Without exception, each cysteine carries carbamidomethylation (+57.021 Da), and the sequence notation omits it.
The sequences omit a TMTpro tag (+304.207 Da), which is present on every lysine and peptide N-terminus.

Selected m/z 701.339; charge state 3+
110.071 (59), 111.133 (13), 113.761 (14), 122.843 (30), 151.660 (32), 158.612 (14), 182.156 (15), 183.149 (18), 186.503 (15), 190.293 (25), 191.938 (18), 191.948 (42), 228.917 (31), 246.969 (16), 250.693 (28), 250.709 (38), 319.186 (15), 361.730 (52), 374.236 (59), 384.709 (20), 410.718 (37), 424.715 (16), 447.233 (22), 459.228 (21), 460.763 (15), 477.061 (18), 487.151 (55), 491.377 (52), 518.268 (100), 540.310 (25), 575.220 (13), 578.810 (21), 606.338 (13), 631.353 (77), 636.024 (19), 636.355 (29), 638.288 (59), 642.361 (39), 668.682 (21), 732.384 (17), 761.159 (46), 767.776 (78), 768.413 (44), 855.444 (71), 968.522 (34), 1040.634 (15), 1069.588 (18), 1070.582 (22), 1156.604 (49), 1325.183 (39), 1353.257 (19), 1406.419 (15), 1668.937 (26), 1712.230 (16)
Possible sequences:
#1 S(+79.97)PS(+79.97)PISTLSHLAGSAGR	near certain
Modified residues: phosphorylation on S1 and phosphorylation on S3 | Theoretical neutral mass: 2100.9931 Da | Bond coverage: 8 of 16 | Species: Mus musculus | Order taken from the database: S1-I5, G13-R17
Peak annotations:
110.071 59 imm. H
111.133 13 ?
113.761 14 ?
122.843 30 ?
151.660 32 ?
158.612 14 ?
182.156 15 ?
183.149 18 ?
186.503 15 ?
190.293 25 ?
191.938 18 ?
191.948 42 ?
228.917 31 ?
246.969 16 ?
250.693 28 ?
250.709 38 ?
319.186 15 ?
361.730 52 ?
374.236 59 ?
384.709 20 y(8)++
410.718 37 ?
424.715 16 ?
447.233 22 y(5)
459.228 21 ?
460.763 15 ?
477.061 18 ?
487.151 55 ?
491.377 52 ?
518.268 100 y(6)
540.310 25 ?
575.220 13 ?
578.810 21 y(12)++
606.338 13 ?
631.353 77 y(7)
636.024 19 ?
636.355 29 ?
638.288 59 b(3)-H3PO4
642.361 39 ?
668.682 21 precursor-H3PO4+++
732.384 17 ?
761.159 46 ?
767.776 78 ?
768.413 44 y(8)
855.444 71 y(9)
968.522 34 y(10)
1040.634 15 ?
1069.588 18 y(11)
1070.582 22 ?
1156.604 49 y(12)
1325.183 39 ?
1353.257 19 ?
1406.419 15 ?
1668.937 26 ?
1712.230 16 ?

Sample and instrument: The sample analysed here came from Mus musculus. Recorded for this sample: material: whole brain; time: postnatal day 21; extract: phosphopeptide immunoaffinity enrichment. The digest was prepared with trypsin. Note that the data were acquired on Orbitrap Fusion with HCD fragmentation.